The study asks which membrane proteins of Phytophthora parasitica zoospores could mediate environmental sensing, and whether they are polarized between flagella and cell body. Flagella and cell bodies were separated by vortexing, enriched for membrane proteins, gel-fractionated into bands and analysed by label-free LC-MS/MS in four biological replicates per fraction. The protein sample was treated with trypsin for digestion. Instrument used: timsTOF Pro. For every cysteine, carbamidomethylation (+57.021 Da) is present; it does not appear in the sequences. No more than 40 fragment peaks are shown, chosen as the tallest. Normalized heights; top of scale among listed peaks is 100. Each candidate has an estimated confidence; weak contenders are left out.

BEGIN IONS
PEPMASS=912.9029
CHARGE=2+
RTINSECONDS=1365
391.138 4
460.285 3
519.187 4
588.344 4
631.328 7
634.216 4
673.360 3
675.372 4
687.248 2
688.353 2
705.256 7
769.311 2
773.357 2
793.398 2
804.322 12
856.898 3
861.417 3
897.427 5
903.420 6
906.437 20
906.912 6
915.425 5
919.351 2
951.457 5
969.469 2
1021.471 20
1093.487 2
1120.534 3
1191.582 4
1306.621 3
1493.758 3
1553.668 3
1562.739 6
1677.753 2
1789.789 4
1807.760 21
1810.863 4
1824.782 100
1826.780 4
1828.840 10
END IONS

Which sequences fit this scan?
DM[+15.9949]QQDAVDCASQALEK
Conf.: probable, 90%

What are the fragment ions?
460.285 y4+ | 588.344 y5+ | 675.372 y6+ | 906.437 y8+ | 1021.471 y9+ | 1120.534 y10+ | 1191.582 y11+ | 1306.621 y12+ | 1562.739 y14+ | 391.138 b3+ | 519.187 b4+ | 634.216 b5+ | 705.256 b6+ | 804.322 b7+ | 919.351 b8+ | 773.357 y14-NH3++ | 687.248 b6-H2O+ | 1824.782 precursor+

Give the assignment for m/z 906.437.
That's y8+ at m/z 906.437, in other words the last 8 residues (CASQALEK), charge 1+.

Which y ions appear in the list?
y4, y5, y6, y8, y9, y10, y11, y12 and y14.

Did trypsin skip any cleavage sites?
Zero missed sites.

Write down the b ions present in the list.
b3, b4, b5, b6, b7 and b8.